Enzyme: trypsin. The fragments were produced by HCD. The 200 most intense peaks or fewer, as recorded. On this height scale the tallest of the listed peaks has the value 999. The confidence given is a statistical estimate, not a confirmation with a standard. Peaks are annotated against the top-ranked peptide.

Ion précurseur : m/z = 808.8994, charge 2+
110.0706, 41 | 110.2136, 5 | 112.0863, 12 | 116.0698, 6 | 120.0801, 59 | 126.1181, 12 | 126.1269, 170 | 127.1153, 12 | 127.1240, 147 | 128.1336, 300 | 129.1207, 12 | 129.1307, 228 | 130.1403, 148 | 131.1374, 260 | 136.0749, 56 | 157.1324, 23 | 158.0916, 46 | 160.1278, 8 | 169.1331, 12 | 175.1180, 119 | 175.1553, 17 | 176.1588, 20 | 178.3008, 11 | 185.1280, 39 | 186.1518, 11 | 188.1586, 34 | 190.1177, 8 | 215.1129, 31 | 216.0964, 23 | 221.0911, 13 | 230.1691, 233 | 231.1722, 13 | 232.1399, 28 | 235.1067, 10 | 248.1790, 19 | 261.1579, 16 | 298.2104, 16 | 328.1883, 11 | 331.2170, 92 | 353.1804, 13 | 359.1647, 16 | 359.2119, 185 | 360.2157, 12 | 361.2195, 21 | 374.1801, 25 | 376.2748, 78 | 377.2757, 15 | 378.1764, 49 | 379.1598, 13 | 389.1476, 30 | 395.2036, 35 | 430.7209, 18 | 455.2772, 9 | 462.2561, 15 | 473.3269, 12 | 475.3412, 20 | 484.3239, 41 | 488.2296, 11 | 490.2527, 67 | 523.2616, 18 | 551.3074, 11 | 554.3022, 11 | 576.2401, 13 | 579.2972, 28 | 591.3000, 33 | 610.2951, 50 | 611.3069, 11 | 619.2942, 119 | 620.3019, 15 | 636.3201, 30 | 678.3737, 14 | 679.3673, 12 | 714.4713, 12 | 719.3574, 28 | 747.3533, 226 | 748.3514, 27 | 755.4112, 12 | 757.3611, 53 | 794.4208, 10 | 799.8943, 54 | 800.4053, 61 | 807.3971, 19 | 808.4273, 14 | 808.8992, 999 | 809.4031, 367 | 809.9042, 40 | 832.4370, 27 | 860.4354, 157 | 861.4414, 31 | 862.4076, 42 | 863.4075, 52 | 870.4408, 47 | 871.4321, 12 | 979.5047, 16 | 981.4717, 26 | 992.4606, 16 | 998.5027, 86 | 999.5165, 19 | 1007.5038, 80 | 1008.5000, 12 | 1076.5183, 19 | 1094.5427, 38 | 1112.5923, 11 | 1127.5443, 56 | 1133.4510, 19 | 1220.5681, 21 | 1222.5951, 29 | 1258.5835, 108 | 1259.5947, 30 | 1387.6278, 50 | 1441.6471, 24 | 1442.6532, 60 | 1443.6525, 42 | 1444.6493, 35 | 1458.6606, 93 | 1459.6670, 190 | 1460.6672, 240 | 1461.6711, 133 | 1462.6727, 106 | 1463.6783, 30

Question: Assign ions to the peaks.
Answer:
- imm R-NH3, 112.0863
- imm F, 120.0801
- tag reporter, 126.1181
- tag reporter, 126.1269
- tag reporter, 127.1240
- tag reporter, 128.1336
- tag reporter, 129.1307
- tag reporter, 130.1403
- tag reporter, 131.1374
- imm Y, 136.0749
- y1-NH3+, 158.0916
- y1+, 175.1180
- y2-NH3+, 215.1129
- internal SQ, 216.0964
- internal YG, 221.0911
- tag ion, 230.1691
- tag ion isotope, 231.1722
- y2+, 232.1399
- internal FS, 235.1067
- internal LF, 261.1579
- a1+, 331.2170
- b1+, 359.2119
- b1+ isotope, 360.2157
- y3-NH3+, 378.1764
- internal SQY, 379.1598
- internal MEQ, 389.1476
- y3+, 395.2036
- a2+, 462.2561
- b2+, 490.2527
- y4+, 523.2616
- a3+, 591.3000
- y5+, 610.2951
- b3+, 619.2942
- b3+ isotope, 620.3019
- a4+, 719.3574
- b4+, 747.3533
- b4+ isotope, 748.3514
- y6+, 757.3611
- parent-H2O++, 799.8943
- parent++, 808.8992
- parent++ isotope, 809.4031
- parent++ 2nd isotope, 809.9042
- a5+, 832.4370
- b5+, 860.4354
- b5+ isotope, 861.4414
- y7+, 870.4408
- a6+, 979.5047
- y8-NH3+, 981.4717
- y8+, 998.5027
- b6+, 1007.5038
- b6+ isotope, 1008.5000
- b7-H2O+, 1076.5183
- b7+, 1094.5427
- y9+, 1127.5443
- b8+, 1222.5951
- y10+, 1258.5835
- y10+ isotope, 1259.5947

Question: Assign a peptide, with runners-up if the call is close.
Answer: [TMT6plex]-EMEQLFSQYGR [99%]

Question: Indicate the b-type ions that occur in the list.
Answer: b1, b2, b3, b4, b5, b6, b7 and b8.

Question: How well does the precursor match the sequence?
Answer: m/z calculated: 808.9006. Resulting error: -1.5 ppm.

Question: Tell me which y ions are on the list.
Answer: y1, y2, y3, y4, y5, y6, y7, y8, y9 and y10.

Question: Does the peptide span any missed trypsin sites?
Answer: It has none.